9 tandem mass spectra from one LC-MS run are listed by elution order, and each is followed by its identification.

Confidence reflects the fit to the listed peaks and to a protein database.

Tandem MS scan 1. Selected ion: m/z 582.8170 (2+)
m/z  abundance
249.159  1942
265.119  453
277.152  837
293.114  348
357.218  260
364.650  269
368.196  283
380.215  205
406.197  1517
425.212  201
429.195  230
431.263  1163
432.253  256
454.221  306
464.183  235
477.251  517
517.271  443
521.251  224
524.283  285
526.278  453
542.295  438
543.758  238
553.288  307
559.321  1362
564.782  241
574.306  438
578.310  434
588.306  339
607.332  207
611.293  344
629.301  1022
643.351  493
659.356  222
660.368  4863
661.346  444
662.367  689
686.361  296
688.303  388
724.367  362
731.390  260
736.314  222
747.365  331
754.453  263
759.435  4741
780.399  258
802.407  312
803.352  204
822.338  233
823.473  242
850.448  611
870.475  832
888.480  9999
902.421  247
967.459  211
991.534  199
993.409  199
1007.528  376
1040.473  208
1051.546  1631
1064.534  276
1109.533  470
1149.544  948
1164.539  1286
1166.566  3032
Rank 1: LYEVTQGNIK - 0.99
Modified residues: none | Error: +0.7 ppm | Explained intensity: 64% | Observed mass: 1163.619 Da
Ions assigned: y8 at 888.480; y6 at 660.368; y7 at 759.435; a2 at 249.159; y9 at 1051.546; b3 at 406.197; y5 at 559.321; y4 at 431.263; b2 at 277.152; y8-H2O at 870.475; y6-NH3 at 643.351; int(YE-CO) at 265.119; y9^2 at 526.278; y9-H2O^2 at 517.271; precursor-NH3^2 at 574.306; y5-NH3 at 542.295; int(YE) at 293.114; b5-H2O at 588.306; y3-NH3 at 357.218; y7^2 at 380.215

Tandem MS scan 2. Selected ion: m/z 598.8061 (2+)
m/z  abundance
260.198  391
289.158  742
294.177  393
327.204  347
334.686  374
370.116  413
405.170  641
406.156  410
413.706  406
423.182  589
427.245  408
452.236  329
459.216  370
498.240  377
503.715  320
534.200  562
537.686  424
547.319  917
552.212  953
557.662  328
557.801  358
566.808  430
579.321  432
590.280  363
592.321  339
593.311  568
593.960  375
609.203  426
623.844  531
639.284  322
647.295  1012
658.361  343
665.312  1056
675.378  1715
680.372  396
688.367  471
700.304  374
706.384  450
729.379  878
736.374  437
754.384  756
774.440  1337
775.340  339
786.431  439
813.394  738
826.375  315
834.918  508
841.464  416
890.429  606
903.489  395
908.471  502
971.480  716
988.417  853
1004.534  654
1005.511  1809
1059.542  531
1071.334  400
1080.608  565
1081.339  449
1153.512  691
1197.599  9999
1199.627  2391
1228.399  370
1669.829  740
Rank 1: HGIDGIISDNR - 0.90
Modified residues: none | Error: +2.6 ppm | Explained intensity: 8% | Observed mass: 1195.598 Da
Ions assigned: y2 at 289.158; b9-H2O at 890.429; b6 at 593.311; y10 at 1059.542; b7-H2O at 688.367; b7 at 706.384; precursor-NH3^2 at 590.280

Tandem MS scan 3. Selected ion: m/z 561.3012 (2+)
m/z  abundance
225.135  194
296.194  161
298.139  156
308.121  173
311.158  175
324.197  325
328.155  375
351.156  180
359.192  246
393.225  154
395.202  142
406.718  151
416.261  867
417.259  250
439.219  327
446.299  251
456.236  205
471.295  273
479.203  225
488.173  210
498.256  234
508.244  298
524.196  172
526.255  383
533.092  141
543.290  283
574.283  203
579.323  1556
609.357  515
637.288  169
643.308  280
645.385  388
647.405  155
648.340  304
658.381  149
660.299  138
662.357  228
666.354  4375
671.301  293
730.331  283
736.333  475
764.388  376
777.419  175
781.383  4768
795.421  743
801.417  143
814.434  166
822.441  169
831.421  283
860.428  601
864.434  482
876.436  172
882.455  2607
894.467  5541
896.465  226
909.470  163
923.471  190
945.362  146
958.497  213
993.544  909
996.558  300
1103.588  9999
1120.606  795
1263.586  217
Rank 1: QVLDSYIQR - 0.99
Modified residues: none | Error: +0.2 ppm | Explained intensity: 42% | Species: Flavobacterium johnsoniae | Observed mass: 1120.588 Da
Ions assigned: y7 at 894.467; y6 at 781.383; y5 at 666.354; y4 at 579.323; y8 at 993.544; y3 at 416.261; b5-NH3 at 526.255; b4-NH3 at 439.219; y5-H2O at 648.340; b7-H2O at 801.417

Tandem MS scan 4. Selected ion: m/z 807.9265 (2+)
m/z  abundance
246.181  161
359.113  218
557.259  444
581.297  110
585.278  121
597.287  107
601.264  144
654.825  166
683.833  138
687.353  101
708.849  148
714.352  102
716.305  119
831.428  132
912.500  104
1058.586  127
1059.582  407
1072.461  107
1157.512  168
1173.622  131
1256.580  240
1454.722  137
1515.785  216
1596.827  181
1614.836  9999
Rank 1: VVDQDPKMDELVVK - 0.90
Modified residues: none | Error: +3.1 ppm | Explained intensity: 81% | Species: Flavobacterium johnsoniae | Observed mass: 1613.838 Da
Ions assigned: precursor at 1614.836; b5 at 557.259; y13 at 1515.785; b10 at 1157.512; y2 at 246.181; y12^2 at 708.849; y10 at 1173.622; y9 at 1058.586

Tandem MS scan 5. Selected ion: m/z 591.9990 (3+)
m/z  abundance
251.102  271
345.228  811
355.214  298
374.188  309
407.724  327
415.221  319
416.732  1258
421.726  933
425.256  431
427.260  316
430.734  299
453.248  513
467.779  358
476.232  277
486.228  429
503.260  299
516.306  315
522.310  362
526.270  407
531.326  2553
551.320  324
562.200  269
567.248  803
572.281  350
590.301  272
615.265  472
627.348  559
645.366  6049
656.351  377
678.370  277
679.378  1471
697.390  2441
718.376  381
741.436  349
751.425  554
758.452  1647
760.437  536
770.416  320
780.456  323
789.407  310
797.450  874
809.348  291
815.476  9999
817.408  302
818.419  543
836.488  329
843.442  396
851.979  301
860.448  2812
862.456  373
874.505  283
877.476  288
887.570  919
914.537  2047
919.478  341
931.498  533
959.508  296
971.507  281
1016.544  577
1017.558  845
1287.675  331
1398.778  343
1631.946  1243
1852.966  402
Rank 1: AAKEPLSYVGINSVGLR - 0.99
Modified residues: none | Error: -1.9 ppm | Explained intensity: 64% | Observed mass: 1772.975 Da
Ions assigned: y8 at 815.476; y6 at 645.366; b8 at 860.448; y5 at 531.326; b7 at 697.390; y9 at 914.537; y7 at 758.452; b7-H2O at 679.378; b8-H2O^2 at 421.726; y8-H2O at 797.450; y3 at 345.228; b10 at 1016.544; y6-H2O at 627.348; y7-NH3 at 741.436; y4-NH3 at 427.260; y16^2 at 851.979; b8^2 at 430.734; b9 at 959.508; int(SY) at 251.102

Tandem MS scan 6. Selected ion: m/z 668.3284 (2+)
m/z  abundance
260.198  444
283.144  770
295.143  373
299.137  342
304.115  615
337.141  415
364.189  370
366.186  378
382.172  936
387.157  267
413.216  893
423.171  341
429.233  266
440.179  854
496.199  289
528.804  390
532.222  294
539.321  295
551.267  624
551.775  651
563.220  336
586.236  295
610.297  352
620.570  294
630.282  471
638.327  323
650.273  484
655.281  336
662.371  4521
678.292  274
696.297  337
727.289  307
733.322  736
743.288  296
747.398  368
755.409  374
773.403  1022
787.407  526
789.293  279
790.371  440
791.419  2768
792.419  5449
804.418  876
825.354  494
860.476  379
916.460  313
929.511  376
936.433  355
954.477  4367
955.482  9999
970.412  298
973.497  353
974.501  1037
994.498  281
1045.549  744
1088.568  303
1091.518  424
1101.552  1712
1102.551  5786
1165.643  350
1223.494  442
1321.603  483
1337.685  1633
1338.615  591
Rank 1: SFFYESESVLK - 0.99
Modified residues: none | Error: +2.1 ppm | Explained intensity: 29% | Species: Flavobacterium johnsoniae | Observed mass: 1334.642 Da
Ions assigned: y6 at 662.371; y8 at 954.477; y7 at 791.419; y9 at 1101.552; y7-H2O at 773.403; b3 at 382.172; int(FYE) at 440.179; y9^2 at 551.267; int(SES) at 304.115; y2 at 260.198; int(ESVL) at 429.233

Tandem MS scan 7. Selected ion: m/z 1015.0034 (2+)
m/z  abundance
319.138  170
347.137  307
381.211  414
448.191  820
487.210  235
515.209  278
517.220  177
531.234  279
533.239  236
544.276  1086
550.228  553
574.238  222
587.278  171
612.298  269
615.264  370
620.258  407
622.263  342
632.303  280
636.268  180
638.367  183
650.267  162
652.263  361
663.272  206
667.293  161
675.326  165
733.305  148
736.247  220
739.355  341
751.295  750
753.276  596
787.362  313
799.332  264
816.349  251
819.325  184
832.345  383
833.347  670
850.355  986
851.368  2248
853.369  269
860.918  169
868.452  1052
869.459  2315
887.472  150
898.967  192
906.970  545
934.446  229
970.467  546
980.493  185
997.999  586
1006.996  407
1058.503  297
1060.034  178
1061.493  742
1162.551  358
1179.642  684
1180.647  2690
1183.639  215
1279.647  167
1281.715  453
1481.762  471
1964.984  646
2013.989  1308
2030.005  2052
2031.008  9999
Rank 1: M[Oxidation]AQTTSDVPITPAGVYSFK - 0.90
Modified residues: oxidation on M1 | Error: +2.4 ppm | Explained intensity: 18% | Species: Flavobacterium johnsoniae | Observed mass: 2027.992 Da
Ions assigned: y4 at 544.276; y8 at 868.452; b8 at 850.355; b4 at 448.191; b7 at 751.295; y11 at 1179.642; b8-NH3 at 833.347; y3 at 381.211; b8-H2O at 832.345; b3 at 347.137; b6 at 636.268; a3 at 319.138

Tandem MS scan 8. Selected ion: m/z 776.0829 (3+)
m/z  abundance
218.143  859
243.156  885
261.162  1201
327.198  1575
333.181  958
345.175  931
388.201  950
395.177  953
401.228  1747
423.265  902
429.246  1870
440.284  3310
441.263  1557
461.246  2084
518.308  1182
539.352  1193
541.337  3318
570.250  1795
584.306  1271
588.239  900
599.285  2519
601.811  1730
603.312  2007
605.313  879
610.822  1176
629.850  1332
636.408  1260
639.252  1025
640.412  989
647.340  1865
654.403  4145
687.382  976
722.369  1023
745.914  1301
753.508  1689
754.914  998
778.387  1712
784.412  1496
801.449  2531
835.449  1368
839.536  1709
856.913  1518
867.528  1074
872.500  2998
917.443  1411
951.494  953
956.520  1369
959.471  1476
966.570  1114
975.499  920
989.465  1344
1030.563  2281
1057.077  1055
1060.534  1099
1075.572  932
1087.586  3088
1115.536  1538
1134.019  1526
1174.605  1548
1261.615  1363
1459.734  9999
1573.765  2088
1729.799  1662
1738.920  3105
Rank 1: TIVINLVNPTSSGGTANLLQDAK - 0.90
Modified residues: none | Error: -11.6 ppm | Explained intensity: 37% | Species: Flavobacterium johnsoniae | Observed mass: 2325.227 Da
Ions assigned: y15 at 1459.734; b5 at 541.337; y11 at 1087.586; y8 at 872.500; y7 at 801.449; y10 at 1030.563; y16 at 1573.765; y7^2 at 401.228; y16-H2O^2 at 778.387; a8 at 839.536; y12 at 1174.605; y7-NH3 at 784.412; y9-NH3 at 956.520; y13 at 1261.615; b6-H2O at 636.408; b8 at 867.528; y3 at 333.181

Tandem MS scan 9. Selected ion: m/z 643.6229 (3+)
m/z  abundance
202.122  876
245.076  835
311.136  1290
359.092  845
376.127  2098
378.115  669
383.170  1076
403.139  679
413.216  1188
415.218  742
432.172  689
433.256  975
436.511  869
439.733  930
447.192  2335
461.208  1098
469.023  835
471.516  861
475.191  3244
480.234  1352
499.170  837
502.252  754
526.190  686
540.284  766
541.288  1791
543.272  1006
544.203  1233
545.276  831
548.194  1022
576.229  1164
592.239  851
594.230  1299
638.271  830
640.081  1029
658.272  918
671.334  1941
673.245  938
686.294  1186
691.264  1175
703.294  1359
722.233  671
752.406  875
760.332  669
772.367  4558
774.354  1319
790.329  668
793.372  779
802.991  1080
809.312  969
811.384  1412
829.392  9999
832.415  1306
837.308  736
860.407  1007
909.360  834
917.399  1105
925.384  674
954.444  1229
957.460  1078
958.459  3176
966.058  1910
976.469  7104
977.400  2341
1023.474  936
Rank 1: DLMEDVSYFGTMMVYK - 0.90
Modified residues: none | Error: +3.3 ppm | Explained intensity: 34% | Species: Flavobacterium johnsoniae | Observed mass: 1927.847 Da
Ions assigned: y7 at 829.392; y8 at 976.469; y6 at 772.367; y8-H2O at 958.459; y5 at 671.334; y7-H2O at 811.384; b6 at 703.294; y4 at 540.284; b7 at 790.329

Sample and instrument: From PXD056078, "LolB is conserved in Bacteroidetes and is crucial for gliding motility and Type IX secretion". Organism of origin: Flavobacterium johnsoniae. Protease for the digest: trypsin. These spectra were measured on timsTOF Pro.